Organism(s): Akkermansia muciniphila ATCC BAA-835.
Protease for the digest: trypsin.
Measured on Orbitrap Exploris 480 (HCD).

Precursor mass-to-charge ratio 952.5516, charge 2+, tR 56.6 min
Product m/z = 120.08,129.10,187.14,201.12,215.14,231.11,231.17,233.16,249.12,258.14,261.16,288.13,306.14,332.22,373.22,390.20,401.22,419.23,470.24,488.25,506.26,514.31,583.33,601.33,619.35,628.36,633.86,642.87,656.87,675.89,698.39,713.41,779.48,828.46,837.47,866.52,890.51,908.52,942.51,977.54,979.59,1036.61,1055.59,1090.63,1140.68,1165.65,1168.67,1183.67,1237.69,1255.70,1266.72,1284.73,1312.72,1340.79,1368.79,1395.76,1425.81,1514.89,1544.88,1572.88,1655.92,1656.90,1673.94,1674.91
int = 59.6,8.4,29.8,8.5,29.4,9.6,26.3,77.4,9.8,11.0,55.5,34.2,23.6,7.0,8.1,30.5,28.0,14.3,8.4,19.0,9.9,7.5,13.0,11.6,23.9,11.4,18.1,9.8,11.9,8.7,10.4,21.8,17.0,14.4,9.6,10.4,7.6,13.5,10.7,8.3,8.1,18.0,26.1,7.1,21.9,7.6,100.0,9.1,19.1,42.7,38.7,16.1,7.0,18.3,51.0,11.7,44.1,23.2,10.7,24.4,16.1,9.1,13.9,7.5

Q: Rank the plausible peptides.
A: FIEPIARDLISLGFTIV, probability 0.99

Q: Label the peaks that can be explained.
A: 1168.67 [b10]; 233.16 [a2]; 120.08 [Imm-F]; 261.16 [b2]; 1368.79 [b12]; 1425.81 [b13]; 1255.70 [b11]; 288.13 [internal-GFT-H2O]; 390.20 [b3]; 187.14 [internal-TI-CO]; 215.14 [internal-TI]; 231.17 [y2]; 1055.59 [b9]; 1572.88 [b14]; 619.35 [b11-H2O++]; 306.14 [internal-GFT]; 1514.89 [y14]; 1140.68 [a10]; 713.41 [b13++]; 1237.69 [b11-H2O]; 1340.79 [a12]; 1655.92 [b15-H2O]; 828.46 [b15-H2O++]; 419.23 [internal-LGFT]; 1673.94 [b15]; 628.36 [b11++]; 258.14 [internal-SLG]; 1544.88 [a14]; 942.51 [b8]; 249.12 [internal-FT]; 837.47 [b15++]; 231.11 [internal-FT-H2O]; 1656.90 [b15-NH3]; 675.89 [b12-H2O++]; 201.12 [internal-IS]; 332.22 [y3]